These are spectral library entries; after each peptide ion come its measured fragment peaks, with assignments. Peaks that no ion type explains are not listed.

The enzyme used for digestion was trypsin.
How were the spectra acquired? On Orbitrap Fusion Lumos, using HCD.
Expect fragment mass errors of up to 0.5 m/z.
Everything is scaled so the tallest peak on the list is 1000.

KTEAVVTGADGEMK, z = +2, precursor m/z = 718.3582
[212.17]=66 [b2-H2O];[230.21]=115 [b2];
[278.22]=304 [y2];[359.23]=68 [b3];
[412.27]=59 [b4-H2O];[413.26]=80 [b4-NH3];
[430.29]=132 [b4];[464.30]=427 [y4];
[465.20]=88 [y4+i];[501.37]=170 [a5];
[511.34]=82 [b5-H2O];[529.39]=307 [b5];
[530.39]=88 [b5+i];[579.33]=171 [y5];
[600.48]=96 [a6];[628.45]=205 [b6];
[629.41]=66 [b6+i];[650.35]=92 [y6];
[707.36]=393 [y7];[708.38]=94 [y7+i];
[709.63]=239 [precursor-H2O^2];[729.44]=113 [b7];
[790.40]=60 [y8-H2O];[808.43]=852 [y8];
[809.37]=253 [y8+i];[857.57]=48 [b9];
[889.49]=61 [y9-H2O];[907.47]=1000 [y9];
[908.47]=343 [y9+i];[972.56]=117 [b10];
[973.59]=49 [b10+i];[1006.53]=443 [y10];
[1007.53]=203 [y10+i];[1029.61]=47 [b11];
[1077.58]=378 [y11];[1078.59]=204 [y11+i];
[1158.60]=222 [b12];[1159.59]=110 [b12+i];
[1188.60]=76 [y12-H2O];[1206.64]=501 [y12];
[1207.66]=282 [y12+i];[1289.65]=145 [b13];
[1307.68]=503 [y13];[1308.62]=358 [y13+i]
Posterior probability: 0.99

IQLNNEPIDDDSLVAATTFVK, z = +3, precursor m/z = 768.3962
[242.12]=277 [b2];[393.17]=334 [y3];
[494.36]=307 [y4];[565.28]=172 [b5-H2O];
[583.24]=156 [b5];[595.36]=452 [y5];
[596.38]=192 [y5+i];[666.46]=377 [y6];
[695.33]=214 [b6-NH3];[712.32]=613 [b6];
[713.43]=223 [b6+i];[737.49]=1000 [y7];
[738.45]=483 [y7+i];[836.52]=666 [y8];
[922.49]=176 [b8];[949.61]=210 [y9];
[1037.52]=156 [b9]
Posterior probability: 0.99

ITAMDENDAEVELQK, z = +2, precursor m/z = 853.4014
[187.13]=294 [a2];[197.15]=593 [b2-H2O];
[215.06]=234 [b2];[257.11]=112 [y2-H2O];
[268.23]=783 [b3-H2O];[275.18]=167 [y2];
[286.19]=189 [b3];[388.26]=312 [y3];
[499.24]=97 [y4-H2O];[517.32]=588 [y4];
[518.32]=129 [y4+i];[616.42]=355 [y5];
[645.45]=82 [y11^2];[727.41]=101 [y6-H2O];
[745.47]=320 [y6];[816.48]=511 [y7];
[817.52]=137 [y7+i];[931.53]=471 [y8];
[932.63]=168 [y8+i];[1028.53]=98 [y9-NH3];
[1045.56]=591 [y9];[1046.54]=190 [y9+i];
[1174.64]=418 [y10];[1175.70]=159 [y10+i];
[1272.59]=93 [y11-NH3];[1289.63]=1000 [y11];
[1290.63]=502 [y11+i];[1420.69]=619 [y12];
[1421.69]=326 [y12+i];[1491.70]=389 [y13];
[1492.65]=240 [y13+i];[1592.67]=98 [y14]
Posterior probability: 0.99

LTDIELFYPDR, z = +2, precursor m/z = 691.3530
[175.11]=197 [y1];[187.20]=196 [a2];
[197.21]=75 [b2-H2O];[215.18]=161 [b2];
[312.19]=259 [b3-H2O];[330.20]=432 [b3];
[370.24]=151 [y3-NH3];[387.22]=347 [y3];
[388.20]=61 [y3+i];[415.31]=135 [a4];
[443.29]=67 [b4];[533.27]=62 [y4-NH3];
[544.39]=44 [a5];[550.36]=460 [y4];
[551.30]=119 [y4+i];[554.27]=58 [b5-H2O];
[555.19]=28 [b5-H2O+i];[572.37]=125 [b5];
[573.34]=32 [b5+i];[685.42]=32 [b6];
[697.40]=701 [y5];[698.36]=223 [y5+i];
[810.46]=720 [y6];[811.48]=304 [y6+i];
[921.46]=84 [y7-H2O];[939.54]=1000 [y7];
[940.50]=455 [y7+i];[1052.59]=276 [y8];
[1053.58]=173 [y8+i];[1167.63]=673 [y9];
[1168.60]=375 [y9+i];[1268.71]=190 [y10];
[1269.68]=122 [y10+i]
Posterior probability: 0.99